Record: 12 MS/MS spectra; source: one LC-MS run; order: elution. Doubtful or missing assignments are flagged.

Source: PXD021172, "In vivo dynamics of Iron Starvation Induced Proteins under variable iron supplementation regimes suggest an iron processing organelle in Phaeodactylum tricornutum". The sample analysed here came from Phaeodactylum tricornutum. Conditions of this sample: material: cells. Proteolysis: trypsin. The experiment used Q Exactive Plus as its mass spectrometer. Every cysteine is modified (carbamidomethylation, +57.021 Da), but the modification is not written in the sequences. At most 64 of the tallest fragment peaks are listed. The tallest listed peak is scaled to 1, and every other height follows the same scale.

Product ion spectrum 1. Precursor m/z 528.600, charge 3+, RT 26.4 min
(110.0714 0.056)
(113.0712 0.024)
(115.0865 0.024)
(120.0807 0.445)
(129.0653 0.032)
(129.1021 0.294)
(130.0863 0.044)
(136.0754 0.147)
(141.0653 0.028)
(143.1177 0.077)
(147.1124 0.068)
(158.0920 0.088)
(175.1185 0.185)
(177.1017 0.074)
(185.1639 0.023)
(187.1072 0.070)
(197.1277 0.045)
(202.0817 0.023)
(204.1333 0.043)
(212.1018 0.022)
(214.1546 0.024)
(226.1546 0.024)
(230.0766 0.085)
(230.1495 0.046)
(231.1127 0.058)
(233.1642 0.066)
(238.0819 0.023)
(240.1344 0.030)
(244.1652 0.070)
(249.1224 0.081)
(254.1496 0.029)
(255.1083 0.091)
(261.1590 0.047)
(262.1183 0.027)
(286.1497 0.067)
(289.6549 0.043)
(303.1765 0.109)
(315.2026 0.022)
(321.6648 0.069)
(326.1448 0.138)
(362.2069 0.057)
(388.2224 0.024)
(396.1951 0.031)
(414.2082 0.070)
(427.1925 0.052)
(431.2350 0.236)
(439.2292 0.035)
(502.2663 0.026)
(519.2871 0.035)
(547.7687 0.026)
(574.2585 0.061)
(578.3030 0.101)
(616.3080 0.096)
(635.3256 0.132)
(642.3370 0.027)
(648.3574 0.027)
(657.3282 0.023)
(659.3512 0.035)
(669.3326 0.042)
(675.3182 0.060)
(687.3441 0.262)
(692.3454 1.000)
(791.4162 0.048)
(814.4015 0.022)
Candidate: unassigned

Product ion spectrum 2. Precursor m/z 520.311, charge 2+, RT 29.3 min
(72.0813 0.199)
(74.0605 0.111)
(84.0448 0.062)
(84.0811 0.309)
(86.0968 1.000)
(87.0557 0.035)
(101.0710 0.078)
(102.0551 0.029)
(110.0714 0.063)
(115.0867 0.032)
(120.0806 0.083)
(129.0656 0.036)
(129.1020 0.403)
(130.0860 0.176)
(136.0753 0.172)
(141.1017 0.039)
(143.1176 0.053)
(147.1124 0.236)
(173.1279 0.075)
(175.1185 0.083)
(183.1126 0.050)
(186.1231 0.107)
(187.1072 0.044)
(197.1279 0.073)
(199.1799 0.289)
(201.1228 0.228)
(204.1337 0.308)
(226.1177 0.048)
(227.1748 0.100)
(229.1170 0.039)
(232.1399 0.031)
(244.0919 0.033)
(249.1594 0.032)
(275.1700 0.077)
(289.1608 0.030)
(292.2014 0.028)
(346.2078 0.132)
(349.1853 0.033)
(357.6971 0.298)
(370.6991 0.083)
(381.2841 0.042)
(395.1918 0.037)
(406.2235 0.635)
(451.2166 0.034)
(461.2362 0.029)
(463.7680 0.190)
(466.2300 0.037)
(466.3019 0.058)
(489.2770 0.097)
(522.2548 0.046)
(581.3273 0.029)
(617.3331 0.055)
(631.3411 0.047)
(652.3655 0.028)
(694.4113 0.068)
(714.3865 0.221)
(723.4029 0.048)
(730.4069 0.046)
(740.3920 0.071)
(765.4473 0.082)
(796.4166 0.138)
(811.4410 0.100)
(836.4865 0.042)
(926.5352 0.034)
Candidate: QPRRNLQK
Estimated confidence: 0.55
Alternatives: none
Interpreted peaks:
(72.0813 0.199) none
(74.0605 0.111) none
(84.0448 0.062) immonium Q-NH3
(84.0811 0.309) immonium K-NH3
(86.0968 1.000) immonium L/I
(87.0557 0.035) immonium N
(101.0710 0.078) a1+
(102.0551 0.029) none
(110.0714 0.063) none
(115.0867 0.032) none
(120.0806 0.083) none
(129.0656 0.036) none
(129.1020 0.403) y1-H2O+
(130.0860 0.176) y1-NH3+
(136.0753 0.172) none
(141.1017 0.039) none
(143.1176 0.053) none
(147.1124 0.236) y1+
(173.1279 0.075) none
(175.1185 0.083) none
(183.1126 0.050) none
(186.1231 0.107) none
(187.1072 0.044) none
(197.1279 0.073) none
(199.1799 0.289) none
(201.1228 0.228) none
(204.1337 0.308) none
(226.1177 0.048) b2+
(227.1748 0.100) none
(229.1170 0.039) none
(232.1399 0.031) none
(244.0919 0.033) none
(249.1594 0.032) none
(275.1700 0.077) y2+
(289.1608 0.030) none
(292.2014 0.028) none
(346.2078 0.132) none
(349.1853 0.033) none
(357.6971 0.298) none
(370.6991 0.083) none
(381.2841 0.042) none
(395.1918 0.037) none
(406.2235 0.635) none
(451.2166 0.034) none
(461.2362 0.029) none
(463.7680 0.190) none
(466.2300 0.037) none
(466.3019 0.058) none
(489.2770 0.097) none
(522.2548 0.046) none
(581.3273 0.029) none
(617.3331 0.055) none
(631.3411 0.047) none
(652.3655 0.028) b5+
(694.4113 0.068) none
(714.3865 0.221) none
(723.4029 0.048) none
(730.4069 0.046) none
(740.3920 0.071) none
(765.4473 0.082) b6+
(796.4166 0.138) none
(811.4410 0.100) none
(836.4865 0.042) none
(926.5352 0.034) none

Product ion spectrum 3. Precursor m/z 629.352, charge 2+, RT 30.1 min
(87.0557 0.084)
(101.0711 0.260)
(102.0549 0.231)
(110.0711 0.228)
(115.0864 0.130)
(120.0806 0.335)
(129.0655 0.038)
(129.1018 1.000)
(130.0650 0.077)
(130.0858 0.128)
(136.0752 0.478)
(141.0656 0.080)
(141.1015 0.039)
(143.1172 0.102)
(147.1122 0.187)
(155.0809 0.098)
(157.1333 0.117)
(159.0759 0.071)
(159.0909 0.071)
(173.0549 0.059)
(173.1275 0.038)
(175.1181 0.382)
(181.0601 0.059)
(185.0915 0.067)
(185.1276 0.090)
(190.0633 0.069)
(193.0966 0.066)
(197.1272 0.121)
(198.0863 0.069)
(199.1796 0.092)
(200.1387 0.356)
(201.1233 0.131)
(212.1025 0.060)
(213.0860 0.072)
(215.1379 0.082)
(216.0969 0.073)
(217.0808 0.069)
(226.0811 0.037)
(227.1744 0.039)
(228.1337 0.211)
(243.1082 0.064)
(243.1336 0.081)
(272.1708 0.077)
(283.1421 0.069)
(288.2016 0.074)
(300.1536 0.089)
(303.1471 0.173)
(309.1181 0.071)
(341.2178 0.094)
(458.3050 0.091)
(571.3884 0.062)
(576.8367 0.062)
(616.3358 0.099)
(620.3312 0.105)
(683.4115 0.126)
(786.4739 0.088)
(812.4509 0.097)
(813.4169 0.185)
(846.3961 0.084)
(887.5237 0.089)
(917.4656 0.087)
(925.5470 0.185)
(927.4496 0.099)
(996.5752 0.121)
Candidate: unidentified

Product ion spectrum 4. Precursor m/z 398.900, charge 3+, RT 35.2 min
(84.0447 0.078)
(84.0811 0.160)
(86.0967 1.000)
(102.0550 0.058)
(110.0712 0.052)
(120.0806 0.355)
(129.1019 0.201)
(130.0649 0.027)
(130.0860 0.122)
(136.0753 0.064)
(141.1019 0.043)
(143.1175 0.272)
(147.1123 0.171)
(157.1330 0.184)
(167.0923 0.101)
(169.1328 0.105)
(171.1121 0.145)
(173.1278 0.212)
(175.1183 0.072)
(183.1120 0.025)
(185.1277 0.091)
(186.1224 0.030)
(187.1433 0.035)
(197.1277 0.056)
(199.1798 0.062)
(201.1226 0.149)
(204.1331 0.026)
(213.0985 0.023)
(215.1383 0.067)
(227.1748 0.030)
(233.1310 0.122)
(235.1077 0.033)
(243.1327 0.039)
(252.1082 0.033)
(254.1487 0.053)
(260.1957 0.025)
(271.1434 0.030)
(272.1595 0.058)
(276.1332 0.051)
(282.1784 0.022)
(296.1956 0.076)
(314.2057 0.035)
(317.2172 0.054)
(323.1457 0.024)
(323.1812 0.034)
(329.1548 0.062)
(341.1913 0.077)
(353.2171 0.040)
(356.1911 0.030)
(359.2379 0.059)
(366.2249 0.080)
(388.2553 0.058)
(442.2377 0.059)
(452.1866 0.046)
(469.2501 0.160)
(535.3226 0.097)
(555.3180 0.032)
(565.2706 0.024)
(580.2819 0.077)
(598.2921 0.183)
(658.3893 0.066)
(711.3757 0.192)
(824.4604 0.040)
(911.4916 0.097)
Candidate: unknown

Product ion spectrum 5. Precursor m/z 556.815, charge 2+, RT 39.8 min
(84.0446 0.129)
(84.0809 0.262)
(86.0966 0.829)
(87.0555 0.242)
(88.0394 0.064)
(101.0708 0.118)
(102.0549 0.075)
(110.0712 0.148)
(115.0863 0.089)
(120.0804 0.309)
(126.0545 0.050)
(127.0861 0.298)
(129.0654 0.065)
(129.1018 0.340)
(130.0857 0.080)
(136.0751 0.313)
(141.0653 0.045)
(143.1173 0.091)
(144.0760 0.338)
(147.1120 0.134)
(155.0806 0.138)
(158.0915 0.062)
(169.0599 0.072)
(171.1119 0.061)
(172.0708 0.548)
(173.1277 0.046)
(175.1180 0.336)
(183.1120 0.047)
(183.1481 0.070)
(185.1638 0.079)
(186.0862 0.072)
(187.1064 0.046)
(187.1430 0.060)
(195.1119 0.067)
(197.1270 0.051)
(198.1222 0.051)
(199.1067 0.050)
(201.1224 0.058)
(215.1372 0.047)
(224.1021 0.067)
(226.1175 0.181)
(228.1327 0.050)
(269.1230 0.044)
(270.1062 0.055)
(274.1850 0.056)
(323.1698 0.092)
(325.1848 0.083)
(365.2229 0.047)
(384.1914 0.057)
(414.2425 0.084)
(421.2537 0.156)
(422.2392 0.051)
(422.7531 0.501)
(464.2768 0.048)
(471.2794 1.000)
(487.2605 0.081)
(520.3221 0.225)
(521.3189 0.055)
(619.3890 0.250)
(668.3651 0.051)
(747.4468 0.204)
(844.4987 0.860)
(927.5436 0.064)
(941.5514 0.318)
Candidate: no peptide assigned

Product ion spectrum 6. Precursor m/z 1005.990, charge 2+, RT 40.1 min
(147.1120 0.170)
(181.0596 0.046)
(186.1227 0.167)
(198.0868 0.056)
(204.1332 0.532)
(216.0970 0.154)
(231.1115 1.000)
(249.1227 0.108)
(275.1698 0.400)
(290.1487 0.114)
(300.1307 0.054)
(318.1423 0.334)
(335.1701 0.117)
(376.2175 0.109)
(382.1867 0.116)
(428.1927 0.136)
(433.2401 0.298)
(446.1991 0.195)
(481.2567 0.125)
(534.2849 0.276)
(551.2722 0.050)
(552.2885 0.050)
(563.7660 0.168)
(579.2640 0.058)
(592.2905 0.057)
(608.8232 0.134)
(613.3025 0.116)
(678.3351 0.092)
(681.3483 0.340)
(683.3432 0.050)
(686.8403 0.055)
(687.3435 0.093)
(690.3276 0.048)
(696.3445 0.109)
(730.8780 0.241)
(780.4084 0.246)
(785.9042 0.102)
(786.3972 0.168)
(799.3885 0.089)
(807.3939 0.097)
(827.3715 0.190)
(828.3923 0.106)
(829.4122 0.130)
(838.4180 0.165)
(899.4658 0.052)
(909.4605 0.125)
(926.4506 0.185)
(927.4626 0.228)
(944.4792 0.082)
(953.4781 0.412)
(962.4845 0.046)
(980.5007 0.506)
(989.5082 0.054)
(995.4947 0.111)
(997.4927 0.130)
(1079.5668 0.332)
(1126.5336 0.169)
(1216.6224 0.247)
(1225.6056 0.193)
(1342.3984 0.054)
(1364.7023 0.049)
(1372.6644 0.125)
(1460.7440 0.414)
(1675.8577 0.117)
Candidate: unidentified

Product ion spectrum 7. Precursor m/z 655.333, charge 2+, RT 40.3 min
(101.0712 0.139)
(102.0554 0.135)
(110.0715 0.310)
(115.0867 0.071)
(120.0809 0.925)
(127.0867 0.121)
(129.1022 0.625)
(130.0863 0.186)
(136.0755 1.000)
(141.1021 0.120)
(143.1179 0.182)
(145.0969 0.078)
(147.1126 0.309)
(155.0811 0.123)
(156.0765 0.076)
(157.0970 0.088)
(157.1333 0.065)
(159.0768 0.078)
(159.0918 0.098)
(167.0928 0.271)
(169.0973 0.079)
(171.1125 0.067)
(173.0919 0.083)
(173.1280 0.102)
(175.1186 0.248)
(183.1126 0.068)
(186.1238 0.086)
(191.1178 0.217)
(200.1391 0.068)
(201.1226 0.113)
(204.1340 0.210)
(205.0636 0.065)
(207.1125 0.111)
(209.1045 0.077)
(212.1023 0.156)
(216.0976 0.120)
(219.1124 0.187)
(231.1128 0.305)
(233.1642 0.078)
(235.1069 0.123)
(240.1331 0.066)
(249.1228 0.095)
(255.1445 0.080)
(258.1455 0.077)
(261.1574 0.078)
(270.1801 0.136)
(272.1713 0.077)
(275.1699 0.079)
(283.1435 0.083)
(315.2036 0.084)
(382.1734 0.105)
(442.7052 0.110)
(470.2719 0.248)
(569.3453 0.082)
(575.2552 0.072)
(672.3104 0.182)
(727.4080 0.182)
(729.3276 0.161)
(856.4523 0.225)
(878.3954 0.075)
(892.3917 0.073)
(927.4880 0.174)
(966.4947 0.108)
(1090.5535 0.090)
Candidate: no confident match

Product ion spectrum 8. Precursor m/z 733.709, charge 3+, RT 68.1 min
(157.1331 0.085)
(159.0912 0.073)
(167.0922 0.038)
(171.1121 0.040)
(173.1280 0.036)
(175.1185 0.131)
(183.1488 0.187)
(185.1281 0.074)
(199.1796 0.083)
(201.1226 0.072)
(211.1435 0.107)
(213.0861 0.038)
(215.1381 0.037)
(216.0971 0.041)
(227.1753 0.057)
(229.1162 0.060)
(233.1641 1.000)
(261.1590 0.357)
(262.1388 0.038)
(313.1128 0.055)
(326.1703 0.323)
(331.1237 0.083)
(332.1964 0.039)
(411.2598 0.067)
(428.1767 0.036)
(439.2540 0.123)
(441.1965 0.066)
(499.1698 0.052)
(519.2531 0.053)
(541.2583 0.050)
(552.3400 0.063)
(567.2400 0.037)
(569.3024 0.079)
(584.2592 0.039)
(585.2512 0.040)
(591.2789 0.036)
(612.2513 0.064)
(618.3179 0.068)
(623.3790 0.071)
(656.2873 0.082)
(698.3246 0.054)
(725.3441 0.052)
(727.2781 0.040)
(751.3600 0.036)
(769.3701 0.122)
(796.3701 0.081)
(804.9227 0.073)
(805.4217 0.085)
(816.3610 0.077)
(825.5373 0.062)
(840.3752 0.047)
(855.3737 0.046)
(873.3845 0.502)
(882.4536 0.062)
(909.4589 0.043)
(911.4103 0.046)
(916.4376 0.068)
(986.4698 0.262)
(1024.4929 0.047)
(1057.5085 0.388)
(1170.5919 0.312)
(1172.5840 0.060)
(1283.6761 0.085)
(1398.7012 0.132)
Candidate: no reliable match

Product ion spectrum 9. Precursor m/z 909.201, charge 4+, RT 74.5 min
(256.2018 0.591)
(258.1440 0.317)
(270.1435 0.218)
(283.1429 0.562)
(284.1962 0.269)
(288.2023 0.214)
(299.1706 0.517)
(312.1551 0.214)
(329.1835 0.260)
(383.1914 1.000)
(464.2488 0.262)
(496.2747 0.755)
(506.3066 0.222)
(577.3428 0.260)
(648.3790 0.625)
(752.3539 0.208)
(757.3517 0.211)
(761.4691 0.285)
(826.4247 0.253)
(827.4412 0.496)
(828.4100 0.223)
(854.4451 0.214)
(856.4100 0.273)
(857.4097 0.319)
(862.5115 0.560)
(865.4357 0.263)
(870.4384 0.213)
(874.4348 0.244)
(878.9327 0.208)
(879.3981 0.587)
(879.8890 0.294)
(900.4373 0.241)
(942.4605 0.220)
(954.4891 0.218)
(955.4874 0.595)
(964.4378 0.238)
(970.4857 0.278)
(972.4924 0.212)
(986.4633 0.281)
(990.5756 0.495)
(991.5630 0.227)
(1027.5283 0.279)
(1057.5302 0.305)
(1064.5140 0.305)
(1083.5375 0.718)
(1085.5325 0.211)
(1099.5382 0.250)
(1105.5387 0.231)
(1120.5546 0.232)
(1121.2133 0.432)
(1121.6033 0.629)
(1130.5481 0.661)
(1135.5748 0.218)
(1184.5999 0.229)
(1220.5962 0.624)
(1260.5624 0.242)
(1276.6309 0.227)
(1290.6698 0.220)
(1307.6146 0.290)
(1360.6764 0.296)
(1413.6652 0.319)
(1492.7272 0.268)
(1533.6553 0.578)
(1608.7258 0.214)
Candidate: unassigned

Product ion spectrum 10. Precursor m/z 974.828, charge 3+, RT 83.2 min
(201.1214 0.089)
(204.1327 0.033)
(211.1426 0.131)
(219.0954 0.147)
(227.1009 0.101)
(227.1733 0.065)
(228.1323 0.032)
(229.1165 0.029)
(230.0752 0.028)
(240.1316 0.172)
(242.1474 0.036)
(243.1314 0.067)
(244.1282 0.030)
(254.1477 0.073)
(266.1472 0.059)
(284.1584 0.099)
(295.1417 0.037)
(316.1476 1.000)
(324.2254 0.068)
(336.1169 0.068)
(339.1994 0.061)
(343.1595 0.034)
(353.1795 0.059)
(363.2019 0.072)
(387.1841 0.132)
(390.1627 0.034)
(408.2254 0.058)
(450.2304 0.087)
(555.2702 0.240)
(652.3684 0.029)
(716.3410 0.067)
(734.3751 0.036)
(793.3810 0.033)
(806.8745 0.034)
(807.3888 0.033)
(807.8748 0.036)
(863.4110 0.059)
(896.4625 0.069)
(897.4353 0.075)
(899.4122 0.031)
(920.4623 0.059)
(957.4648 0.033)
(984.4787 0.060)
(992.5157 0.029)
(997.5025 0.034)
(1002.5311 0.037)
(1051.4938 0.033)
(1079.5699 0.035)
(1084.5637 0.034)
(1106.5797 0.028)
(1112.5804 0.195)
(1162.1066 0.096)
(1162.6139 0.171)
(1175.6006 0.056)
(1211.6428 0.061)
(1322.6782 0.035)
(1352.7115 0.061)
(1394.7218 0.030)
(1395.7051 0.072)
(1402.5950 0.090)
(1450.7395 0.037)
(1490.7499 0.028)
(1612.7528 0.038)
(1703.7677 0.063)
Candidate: TSLPEYGSSIYDKFDPIILEVPAAPAE
Estimated confidence: 0.90
Alternatives: none
Interpreted peaks:
(201.1214 0.089) none
(204.1327 0.033) none
(211.1426 0.131) none
(219.0954 0.147) y2+
(227.1009 0.101) none
(227.1733 0.065) none
(228.1323 0.032) none
(229.1165 0.029) none
(230.0752 0.028) none
(240.1316 0.172) internal-PAA
(242.1474 0.036) none
(243.1314 0.067) none
(244.1282 0.030) none
(254.1477 0.073) none
(266.1472 0.059) none
(284.1584 0.099) b3-H2O+
(295.1417 0.037) none
(316.1476 1.000) y3+
(324.2254 0.068) internal-PII
(336.1169 0.068) none
(339.1994 0.061) internal-VPAA
(343.1595 0.034) none
(353.1795 0.059) none
(363.2019 0.072) none
(387.1841 0.132) y4+
(390.1627 0.034) internal-PEY
(408.2254 0.058) none
(450.2304 0.087) none
(555.2702 0.240) y6+
(652.3684 0.029) none
(716.3410 0.067) none
(734.3751 0.036) none
(793.3810 0.033) none
(806.8745 0.034) none
(807.3888 0.033) none
(807.8748 0.036) none
(863.4110 0.059) none
(896.4625 0.069) y9+
(897.4353 0.075) none
(899.4122 0.031) none
(920.4623 0.059) none
(957.4648 0.033) b17++
(984.4787 0.060) none
(992.5157 0.029) y18-NH3++
(997.5025 0.034) none
(1002.5311 0.037) none
(1051.4938 0.033) none
(1079.5699 0.035) none
(1084.5637 0.034) none
(1106.5797 0.028) none
(1112.5804 0.195) none
(1162.1066 0.096) none
(1162.6139 0.171) none
(1175.6006 0.056) b21-H2O++
(1211.6428 0.061) none
(1322.6782 0.035) none
(1352.7115 0.061) none
(1394.7218 0.030) none
(1395.7051 0.072) none
(1402.5950 0.090) none
(1450.7395 0.037) none
(1490.7499 0.028) none
(1612.7528 0.038) none
(1703.7677 0.063) b15+

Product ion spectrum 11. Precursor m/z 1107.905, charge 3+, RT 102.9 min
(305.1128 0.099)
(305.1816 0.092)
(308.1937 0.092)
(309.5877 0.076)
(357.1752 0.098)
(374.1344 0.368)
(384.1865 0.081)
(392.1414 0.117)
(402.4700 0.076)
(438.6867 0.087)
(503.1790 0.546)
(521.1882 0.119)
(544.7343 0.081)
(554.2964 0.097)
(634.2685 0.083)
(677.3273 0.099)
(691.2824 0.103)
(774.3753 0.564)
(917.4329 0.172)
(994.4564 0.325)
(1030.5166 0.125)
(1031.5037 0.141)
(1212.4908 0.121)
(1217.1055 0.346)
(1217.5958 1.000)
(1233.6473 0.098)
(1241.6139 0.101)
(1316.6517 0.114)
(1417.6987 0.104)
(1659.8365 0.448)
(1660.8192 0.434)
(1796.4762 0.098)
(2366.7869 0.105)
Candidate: unidentified

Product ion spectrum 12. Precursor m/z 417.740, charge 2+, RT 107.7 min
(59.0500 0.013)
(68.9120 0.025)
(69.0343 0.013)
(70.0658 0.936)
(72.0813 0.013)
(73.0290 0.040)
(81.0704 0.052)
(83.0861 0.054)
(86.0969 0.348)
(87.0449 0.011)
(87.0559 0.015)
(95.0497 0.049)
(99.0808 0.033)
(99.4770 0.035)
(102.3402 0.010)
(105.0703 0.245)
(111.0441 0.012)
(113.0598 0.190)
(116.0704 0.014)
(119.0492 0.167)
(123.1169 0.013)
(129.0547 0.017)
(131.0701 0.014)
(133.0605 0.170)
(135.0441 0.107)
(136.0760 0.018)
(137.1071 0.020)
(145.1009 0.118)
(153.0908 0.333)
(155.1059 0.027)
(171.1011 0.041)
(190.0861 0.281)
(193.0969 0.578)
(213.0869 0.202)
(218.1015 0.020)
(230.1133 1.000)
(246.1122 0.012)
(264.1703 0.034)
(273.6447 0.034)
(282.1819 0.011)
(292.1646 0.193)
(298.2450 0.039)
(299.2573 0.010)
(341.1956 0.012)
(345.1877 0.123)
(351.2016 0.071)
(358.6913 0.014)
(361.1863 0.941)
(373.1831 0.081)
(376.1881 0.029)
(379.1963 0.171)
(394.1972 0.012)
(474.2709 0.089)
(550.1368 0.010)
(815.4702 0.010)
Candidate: unassigned